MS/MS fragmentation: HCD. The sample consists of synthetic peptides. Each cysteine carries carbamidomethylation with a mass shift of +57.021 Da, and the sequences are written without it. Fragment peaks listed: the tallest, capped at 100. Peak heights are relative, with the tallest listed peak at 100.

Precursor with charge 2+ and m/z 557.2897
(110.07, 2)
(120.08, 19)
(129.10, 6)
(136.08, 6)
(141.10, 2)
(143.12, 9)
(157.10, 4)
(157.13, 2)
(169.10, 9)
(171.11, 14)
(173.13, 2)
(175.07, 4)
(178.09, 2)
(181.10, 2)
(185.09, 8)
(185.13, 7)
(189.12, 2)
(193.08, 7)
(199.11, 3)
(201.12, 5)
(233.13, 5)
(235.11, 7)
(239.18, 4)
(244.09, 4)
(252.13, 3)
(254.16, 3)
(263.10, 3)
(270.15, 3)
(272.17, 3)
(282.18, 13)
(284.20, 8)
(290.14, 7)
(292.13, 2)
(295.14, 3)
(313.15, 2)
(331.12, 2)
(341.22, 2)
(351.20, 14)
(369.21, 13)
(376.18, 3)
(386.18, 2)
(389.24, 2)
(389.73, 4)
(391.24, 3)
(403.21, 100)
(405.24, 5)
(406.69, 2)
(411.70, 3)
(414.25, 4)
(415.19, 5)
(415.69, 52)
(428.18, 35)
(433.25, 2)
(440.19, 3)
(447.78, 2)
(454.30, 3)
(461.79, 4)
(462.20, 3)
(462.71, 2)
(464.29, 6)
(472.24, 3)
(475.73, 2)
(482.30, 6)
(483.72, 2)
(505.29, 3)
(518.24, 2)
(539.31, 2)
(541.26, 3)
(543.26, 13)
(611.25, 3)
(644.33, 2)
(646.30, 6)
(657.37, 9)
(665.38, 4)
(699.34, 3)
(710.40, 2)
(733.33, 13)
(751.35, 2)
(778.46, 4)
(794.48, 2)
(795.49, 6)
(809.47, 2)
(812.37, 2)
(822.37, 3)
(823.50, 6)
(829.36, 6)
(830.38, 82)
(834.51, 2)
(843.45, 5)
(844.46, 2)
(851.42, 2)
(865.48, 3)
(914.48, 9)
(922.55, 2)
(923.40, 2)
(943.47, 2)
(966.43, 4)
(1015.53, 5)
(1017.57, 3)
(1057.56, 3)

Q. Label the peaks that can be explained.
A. a2 at 143.12, int(PS-CO) at 157.10, b2 at 171.11, int(PS) at 185.09, int(QD) at 244.09, int(PR) at 254.16, b3 at 284.20, int(PSQ) at 313.15, int(SQD) at 331.12, y3-NH3 at 386.18, y3 at 403.21, y7-H2O++ at 406.69, y7++ at 415.69, int(PSQD) at 428.18, y8++ at 472.24, y4 at 518.24, y5 at 646.30, y6 at 733.33, y7-H2O at 812.37, y7 at 830.38, y8 at 943.47

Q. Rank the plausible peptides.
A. {"GLIPSQDPRM": "99%"}

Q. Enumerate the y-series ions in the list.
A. y3, y4, y5, y6, y7 and y8.

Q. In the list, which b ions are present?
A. b2 and b3.

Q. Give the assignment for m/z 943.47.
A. The peak at m/z 943.47 belongs to y8, i.e. the last 8 residues (IPSQDPRM), charge 1+.